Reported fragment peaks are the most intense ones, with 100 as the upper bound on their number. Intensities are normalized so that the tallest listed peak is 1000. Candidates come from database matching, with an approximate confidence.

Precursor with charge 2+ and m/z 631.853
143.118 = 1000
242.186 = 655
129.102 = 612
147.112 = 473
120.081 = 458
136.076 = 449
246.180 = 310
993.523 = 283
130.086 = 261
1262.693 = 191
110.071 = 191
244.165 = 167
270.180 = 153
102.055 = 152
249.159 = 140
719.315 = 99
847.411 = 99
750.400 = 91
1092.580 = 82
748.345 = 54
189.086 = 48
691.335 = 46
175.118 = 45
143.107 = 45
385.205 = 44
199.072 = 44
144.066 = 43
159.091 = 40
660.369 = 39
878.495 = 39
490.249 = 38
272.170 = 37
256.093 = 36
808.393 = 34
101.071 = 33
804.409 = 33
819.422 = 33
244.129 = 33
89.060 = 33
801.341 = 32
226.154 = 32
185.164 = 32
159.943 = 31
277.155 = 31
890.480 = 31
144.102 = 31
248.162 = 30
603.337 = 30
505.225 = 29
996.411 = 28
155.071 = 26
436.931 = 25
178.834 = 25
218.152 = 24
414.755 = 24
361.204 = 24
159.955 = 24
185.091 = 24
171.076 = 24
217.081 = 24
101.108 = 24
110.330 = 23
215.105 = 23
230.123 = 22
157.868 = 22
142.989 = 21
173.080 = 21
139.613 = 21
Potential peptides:
- [Carbamidomethyl]-LVDKFLEDVK [probable, 90%]
PTMs: carbamidomethylation on the N-terminus
Bonds covered: 9 of 9
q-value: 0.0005
Protein: Alpha-1-antitrypsin (SERPINA1, P01009)
Residues: 150-159
Taxon: Homo sapiens
Neutral mass: 1261.691 Da
Fragment matches: 143.118 is a1; 242.186 is a2; 129.102 is y1-H2O; 147.112 is y1; 120.081 is immonium F; 246.180 is y2; 993.523 is y8; 130.086 is y1-NH3; 1262.693 is precursor; 270.180 is b2; 102.055 is immonium E; 750.400 is y6; 1092.580 is y9; 385.205 is b3; 660.369 is b5; 878.495 is y7; 490.249 is y4; 244.129 is internal DK; 603.337 is y5; 505.225 is internal FLED; 361.204 is y3; 101.108 is immonium K

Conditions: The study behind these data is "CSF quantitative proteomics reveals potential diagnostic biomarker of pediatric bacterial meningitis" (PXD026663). The sample is from Homo sapiens. Conditions of this sample: material: cerebrospinal fluid. Proteolytic enzyme: trypsin. Mass spectrometer used: Q Exactive. Fragment peaks have been charge-reduced to 1+ wherever their charge could be determined.